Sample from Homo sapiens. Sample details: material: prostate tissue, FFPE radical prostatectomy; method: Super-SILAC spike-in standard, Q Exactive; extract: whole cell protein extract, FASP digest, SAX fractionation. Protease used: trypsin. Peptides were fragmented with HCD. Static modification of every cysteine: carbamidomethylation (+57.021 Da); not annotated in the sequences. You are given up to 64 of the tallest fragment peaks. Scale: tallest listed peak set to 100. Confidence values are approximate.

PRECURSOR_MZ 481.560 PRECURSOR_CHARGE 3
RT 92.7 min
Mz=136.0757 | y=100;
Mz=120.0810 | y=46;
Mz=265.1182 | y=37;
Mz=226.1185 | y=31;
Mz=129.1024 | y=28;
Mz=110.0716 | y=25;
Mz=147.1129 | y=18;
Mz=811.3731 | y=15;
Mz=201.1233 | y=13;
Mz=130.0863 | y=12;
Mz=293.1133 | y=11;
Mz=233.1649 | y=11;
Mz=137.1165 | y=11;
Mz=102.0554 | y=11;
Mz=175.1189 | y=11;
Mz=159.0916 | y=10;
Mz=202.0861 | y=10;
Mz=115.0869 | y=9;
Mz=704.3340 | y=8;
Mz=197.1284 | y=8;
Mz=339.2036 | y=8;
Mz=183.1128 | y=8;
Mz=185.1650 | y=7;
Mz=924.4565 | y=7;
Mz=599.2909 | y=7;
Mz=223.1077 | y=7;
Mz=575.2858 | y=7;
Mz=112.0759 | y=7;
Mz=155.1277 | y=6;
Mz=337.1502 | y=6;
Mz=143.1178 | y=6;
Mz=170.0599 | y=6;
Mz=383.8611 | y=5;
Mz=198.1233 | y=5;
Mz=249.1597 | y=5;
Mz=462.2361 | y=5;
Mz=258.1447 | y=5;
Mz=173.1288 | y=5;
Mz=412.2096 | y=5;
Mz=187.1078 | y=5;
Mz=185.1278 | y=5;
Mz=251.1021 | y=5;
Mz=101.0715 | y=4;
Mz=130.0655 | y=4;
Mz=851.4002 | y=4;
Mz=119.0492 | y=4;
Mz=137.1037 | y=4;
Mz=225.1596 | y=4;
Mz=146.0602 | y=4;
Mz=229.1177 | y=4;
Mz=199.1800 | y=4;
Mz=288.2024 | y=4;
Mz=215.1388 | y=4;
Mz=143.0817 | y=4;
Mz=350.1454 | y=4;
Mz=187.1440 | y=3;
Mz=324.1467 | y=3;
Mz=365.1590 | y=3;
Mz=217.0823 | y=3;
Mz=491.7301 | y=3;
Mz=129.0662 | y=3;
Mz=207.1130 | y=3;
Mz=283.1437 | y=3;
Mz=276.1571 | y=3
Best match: YEPQLPDHWEK via the M+1 peak, probability 85% or none of these, probability 15%
Formula: C67H92N16O20
Theoretical neutral mass: 1440.6674 Da
Intensity explained: 59%
Backbone bonds with an ion: 7 of 10
Taxon: Homo sapiens
Neutral mass: 1441.658 Da (M+1 peak)
Order not shown by the fragments: Y1-E2, P3-Q4, P6-D7
Labelled peaks: {"136.0757": "imm. Y", "265.1182": "a2", "226.1185": "internal PQ", "129.1024": "y1-H2O", "110.0716": "imm. H", "147.1129": "y1", "811.3731": "y6", "130.0863": "y1-NH3", "293.1133": "b2", "102.0554": "imm. E", "159.0916": "imm. W", "339.2036": "internal PQL", "924.4565": "y7", "599.2909": "y4", "223.1077": "y3-NH3 2+", "575.2858": "y9 2+", "383.8611": "y9 3+", "198.1233": "internal PQ-CO", "462.2361": "y3", "258.1447": "y2-H2O", "101.0715": "imm. Q", "130.0655": "y2-NH3 2+", "350.1454": "internal PDH", "324.1467": "internal HW", "276.1571": "y2"}